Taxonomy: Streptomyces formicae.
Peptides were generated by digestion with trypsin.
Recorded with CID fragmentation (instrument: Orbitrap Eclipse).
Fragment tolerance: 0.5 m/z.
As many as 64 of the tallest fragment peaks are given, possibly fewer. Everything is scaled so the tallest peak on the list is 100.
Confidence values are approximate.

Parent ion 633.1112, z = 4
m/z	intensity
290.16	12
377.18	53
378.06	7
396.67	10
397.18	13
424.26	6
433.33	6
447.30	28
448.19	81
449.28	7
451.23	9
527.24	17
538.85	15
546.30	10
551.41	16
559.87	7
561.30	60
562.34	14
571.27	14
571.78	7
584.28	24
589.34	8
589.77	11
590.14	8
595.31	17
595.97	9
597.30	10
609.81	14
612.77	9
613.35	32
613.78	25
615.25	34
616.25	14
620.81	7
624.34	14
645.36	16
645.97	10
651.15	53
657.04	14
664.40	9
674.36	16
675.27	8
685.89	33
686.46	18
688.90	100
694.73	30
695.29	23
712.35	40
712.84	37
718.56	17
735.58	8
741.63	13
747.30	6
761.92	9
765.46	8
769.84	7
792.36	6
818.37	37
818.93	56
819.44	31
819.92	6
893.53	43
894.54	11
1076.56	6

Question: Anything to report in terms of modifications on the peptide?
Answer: Yes. Modification(s): a TMTpro tag on the N-terminus.

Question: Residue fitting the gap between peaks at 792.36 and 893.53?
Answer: The peaks are 101.17 apart, matching threonine (T) with residue mass 101.05.

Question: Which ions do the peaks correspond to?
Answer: 290.16 [y2] | 377.18 [y3] | 378.06 [y3 isotope] | 448.19 [y4] | 449.28 [y4 isotope] | 561.30 [y5] | 562.34 [y5 isotope] | 571.27 [y11++] | 620.81 [y12++] | 664.40 [b3] | 674.36 [y6] | 675.27 [y6 isotope] | 685.89 [b11-H2O++] | 695.29 [b11++] | 735.58 [b4] | 792.36 [b5] | 818.93 [y16++] | 893.53 [b6] | 894.54 [b6 isotope]

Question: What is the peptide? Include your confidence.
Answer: (tmtpro)-LVFAGTPEVAVPALDALIASDR (99%)

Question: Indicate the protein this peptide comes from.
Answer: Methionyl-tRNA formyltransferase (fmt, A0ABY3WQN9), residues 3 to 24.

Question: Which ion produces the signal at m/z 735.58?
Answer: The m/z 735.58 peak is b4, meaning the first 4 residues (LVFA), charge 1+.

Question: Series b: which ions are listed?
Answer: b3, b4, b5, b6 and b11.

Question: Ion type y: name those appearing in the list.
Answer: y2, y3, y4, y5, y6, y11, y12 and y16.